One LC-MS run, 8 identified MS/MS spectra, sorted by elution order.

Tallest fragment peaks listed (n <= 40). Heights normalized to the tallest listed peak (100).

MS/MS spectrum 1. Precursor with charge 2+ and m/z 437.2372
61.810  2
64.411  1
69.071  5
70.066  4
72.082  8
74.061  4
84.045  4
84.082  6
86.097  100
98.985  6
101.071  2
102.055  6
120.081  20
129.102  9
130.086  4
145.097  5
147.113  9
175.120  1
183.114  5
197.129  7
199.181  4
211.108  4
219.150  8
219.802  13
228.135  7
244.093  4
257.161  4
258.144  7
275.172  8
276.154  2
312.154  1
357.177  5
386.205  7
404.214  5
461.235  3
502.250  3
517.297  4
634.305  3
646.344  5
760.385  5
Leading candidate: INEIEQK (secure)
Modifications: none | Chemical formula: C37H64N10O14 | Precursor mass error: -0.6 ppm | Neutral mass: 872.460 Da | Order not fixed by the main ion series: none
Ions assigned: 86.10 imm. L/I | 129.10 y1-H2O | 147.11 y1 | 275.17 y2 | 228.14 b2 | 386.21 y3-H2O | 258.14 y2-NH3 | 102.06 imm. E | 84.08 imm. K-NH3 | 760.39 y6 | 404.21 y3 | 646.34 y5 | 357.18 b3 | 517.30 y4 | 244.09 int NE | 84.05 imm. E-H2O | 130.09 y1-NH3 | 211.11 b2-NH3 | 257.16 y2-H2O | 101.07 imm. Q

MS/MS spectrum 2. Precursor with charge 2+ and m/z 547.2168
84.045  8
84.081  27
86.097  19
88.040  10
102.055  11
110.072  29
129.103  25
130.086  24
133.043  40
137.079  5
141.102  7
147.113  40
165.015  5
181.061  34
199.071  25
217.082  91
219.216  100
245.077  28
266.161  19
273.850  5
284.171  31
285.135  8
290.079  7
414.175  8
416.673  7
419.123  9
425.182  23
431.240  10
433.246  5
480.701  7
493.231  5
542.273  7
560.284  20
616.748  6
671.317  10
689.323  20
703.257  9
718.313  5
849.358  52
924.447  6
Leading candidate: DEC[Carbamidomethyl]EEFHK (secure)
Modifications: carbamidomethylation on C3 | Chemical formula: C45H64N12O18S | Precursor mass error: +0.8 ppm | Neutral mass: 1092.419 Da | Order not fixed by the main ion series: D1-E2
Ions assigned: 217.08 a2 | 849.36 y6 | 133.04 imm. C(cam) | 147.11 y1 | 284.17 y2 | 110.07 imm. H | 245.08 b2 | 84.08 imm. K-NH3 | 129.10 y1-H2O | 130.09 y1-NH3 | 425.18 y6++ | 560.28 y4 | 689.32 y5 | 266.16 y2-H2O | 102.06 imm. E | 88.04 a1 | 671.32 y5-H2O | 431.24 y3 | 419.12 int EC[Carbamidomethyl]E | 285.14 int FH | 84.05 imm. E-H2O | 414.18 int EFH | 480.70 y7-H2O++ | 290.08 int EC[Carbamidomethyl] | 416.67 y6-NH3++ | 542.27 y4-H2O

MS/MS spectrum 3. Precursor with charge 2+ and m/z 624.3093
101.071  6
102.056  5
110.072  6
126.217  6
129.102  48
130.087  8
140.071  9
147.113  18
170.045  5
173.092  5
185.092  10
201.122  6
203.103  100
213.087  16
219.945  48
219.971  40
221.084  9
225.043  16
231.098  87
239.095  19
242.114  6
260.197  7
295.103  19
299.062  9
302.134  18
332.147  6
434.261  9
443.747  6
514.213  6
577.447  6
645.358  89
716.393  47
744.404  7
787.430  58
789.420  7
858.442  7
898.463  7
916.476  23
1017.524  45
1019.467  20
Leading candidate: TETEAAPNSSLK (secure)
Modifications: none | Chemical formula: C51H86N14O22 | Precursor mass error: -0.1 ppm | Neutral mass: 1246.604 Da | Order not fixed by the main ion series: T1-E2, P7-N8
Ions assigned: 203.10 a2 | 645.36 y6 | 231.10 b2 | 787.43 y8 | 129.10 y1-H2O | 716.39 y7 | 1017.52 y10 | 916.48 y9 | 147.11 y1 | 302.13 int TEA | 213.09 b2-H2O | 434.26 y4 | 130.09 y1-NH3 | 260.20 y2 | 898.46 y9-H2O | 332.15 b3 | 514.21 b5-H2O | 201.12 int SL | 102.06 imm. E

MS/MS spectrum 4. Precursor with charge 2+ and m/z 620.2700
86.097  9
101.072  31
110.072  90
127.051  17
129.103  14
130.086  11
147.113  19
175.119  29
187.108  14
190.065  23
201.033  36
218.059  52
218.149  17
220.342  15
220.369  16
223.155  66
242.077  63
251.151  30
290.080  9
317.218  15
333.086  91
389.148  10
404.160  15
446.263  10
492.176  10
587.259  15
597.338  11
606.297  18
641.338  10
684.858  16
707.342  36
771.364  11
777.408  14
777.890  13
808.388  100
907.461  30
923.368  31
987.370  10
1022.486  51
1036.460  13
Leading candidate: GC[Carbamidomethyl]DVTTC[Carbamidomethyl]EVAK (secure)
Modifications: carbamidomethylation on C2 and carbamidomethylation on C7 | Chemical formula: C48H82N14O20S2 | Precursor mass error: -1.4 ppm | Neutral mass: 1238.525 Da | Order not fixed by the main ion series: G1-C2
Ions assigned: 808.39 y7 | 333.09 b3 | 218.06 b2 | 1022.49 y9 | 707.34 y6 | 907.46 y8 | 190.07 a2 | 147.11 y1 | 606.30 y5 | 218.15 y2 | 317.22 y3 | 129.10 y1-H2O | 130.09 y1-NH3 | 389.15 int C[Carbamidomethyl]EV | 492.18 int TTC[Carbamidomethyl]E | 446.26 y4 | 290.08 int C[Carbamidomethyl]E

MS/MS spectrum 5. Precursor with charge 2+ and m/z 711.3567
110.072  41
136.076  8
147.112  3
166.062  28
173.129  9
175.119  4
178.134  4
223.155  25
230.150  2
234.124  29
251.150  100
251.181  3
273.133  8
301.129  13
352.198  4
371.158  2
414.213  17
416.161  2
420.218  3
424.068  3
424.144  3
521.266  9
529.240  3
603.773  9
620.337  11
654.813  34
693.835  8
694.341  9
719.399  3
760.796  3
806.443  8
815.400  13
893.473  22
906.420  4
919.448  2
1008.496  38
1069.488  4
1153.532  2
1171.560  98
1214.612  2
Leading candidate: LHYDSSVVTSTGR (secure)
Modifications: none | Chemical formula: C60H96N18O22 | Precursor mass error: +2.9 ppm | Neutral mass: 1420.699 Da | Order not fixed by the main ion series: S10-G12
Ions assigned: 251.15 b2 | 1171.56 y11 | 110.07 imm. H | 1008.50 y10 | 654.81 y12++ | 223.16 a2 | 893.47 y9 | 414.21 b3 | 301.13 int HY | 620.34 y6 | 521.27 y5 | 273.13 int HY-CO | 806.44 y8 | 136.08 imm. Y | 175.12 y1 | 420.22 y4 | 529.24 b4 | 719.40 y7

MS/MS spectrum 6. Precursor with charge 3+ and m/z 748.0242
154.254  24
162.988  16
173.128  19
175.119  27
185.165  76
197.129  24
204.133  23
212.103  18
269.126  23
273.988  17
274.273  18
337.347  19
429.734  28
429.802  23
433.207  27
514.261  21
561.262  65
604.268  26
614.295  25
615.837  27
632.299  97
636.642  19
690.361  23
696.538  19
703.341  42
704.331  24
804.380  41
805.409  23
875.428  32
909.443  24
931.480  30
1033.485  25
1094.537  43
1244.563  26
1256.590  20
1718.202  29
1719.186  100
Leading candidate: VIEGEVANGEPNGTATAAGAGGDGK (probable)
Modifications: none | Chemical formula: C91H148N28O38 | Precursor mass error: -0.1 ppm | Neutral mass: 2241.051 Da | Order not fixed by the main ion series: V1-E10, P11-N12, G13-T14, G19-A20, G21-D23, G24-K25
Ions assigned: 632.30 y8 | 185.17 a2 | 561.26 y7 | 703.34 y9 | 804.38 y10 | 875.43 y11 | 433.21 y5 | 1244.56 y15 | 1033.49 y13 | 614.30 y8-H2O | 204.13 y2 | 269.13 int PNG | 212.10 int PN

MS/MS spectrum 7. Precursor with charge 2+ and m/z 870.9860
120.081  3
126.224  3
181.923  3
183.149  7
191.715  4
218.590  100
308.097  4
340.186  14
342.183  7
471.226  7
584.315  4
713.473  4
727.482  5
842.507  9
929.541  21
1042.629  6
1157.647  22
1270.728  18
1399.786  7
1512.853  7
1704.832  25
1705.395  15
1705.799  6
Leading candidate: MPLELDLSDLAAAILR (secure)
Modifications: none | Chemical formula: C77H133N19O24S | Precursor mass error: +4.8 ppm | Neutral mass: 1739.957 Da | Order not fixed by the main ion series: M1-P2, L10-R16
Ions assigned: 1157.65 y11 | 929.54 y9 | 1270.73 y12 | 340.19 int PLE | 842.51 y8 | 342.18 b3 | 471.23 b4 | 1399.79 y13 | 1512.85 y14 | 1042.63 y10 | 727.48 y7 | 584.32 b5

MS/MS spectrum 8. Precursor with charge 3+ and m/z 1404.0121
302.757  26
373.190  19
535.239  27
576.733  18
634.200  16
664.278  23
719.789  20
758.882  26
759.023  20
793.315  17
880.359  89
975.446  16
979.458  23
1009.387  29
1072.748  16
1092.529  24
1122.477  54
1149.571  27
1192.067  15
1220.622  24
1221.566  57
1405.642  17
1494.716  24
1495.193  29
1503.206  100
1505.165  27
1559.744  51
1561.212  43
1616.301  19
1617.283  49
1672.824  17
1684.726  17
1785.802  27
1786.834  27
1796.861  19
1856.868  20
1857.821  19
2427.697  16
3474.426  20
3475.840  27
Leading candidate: IVC[Carbamidomethyl]TFTEQLLPVATEIC[Carbamidomethyl]QHLATTFSQVLESEEGSDEK (probable)
Modifications: carbamidomethylation on C3 and carbamidomethylation on C17 | Chemical formula: C182H289N45O65S2 | Precursor mass error: +0.3 ppm | Neutral mass: 4209.014 Da | Order not fixed by the main ion series: I1-C3, T4-Q8, P11-L20, T23-Q26, G33-K37
Ions assigned: 1503.21 y27++ | 880.36 y8 | 1221.57 y11 | 1122.48 y10 | 1559.74 y28++ | 1009.39 y9 | 535.24 y5 | 1786.83 y32-NH3++ | 1785.80 y16 | 1092.53 b9 | 1494.72 y27-NH3++ | 664.28 y6 | 979.46 b8 | 1856.87 y17 | 1616.30 y29++ | 373.19 b3 | 793.32 y7 | 1684.73 y15

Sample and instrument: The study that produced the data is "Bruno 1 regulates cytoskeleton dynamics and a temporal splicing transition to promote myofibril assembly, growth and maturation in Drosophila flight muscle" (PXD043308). The sample was taken from Drosophila melanogaster. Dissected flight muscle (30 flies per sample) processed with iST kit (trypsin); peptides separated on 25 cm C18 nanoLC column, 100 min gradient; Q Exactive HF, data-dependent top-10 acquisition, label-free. Sample details: material: flight muscle. Proteins were cut into peptides with trypsin. Setup: Q Exactive HF, HCD.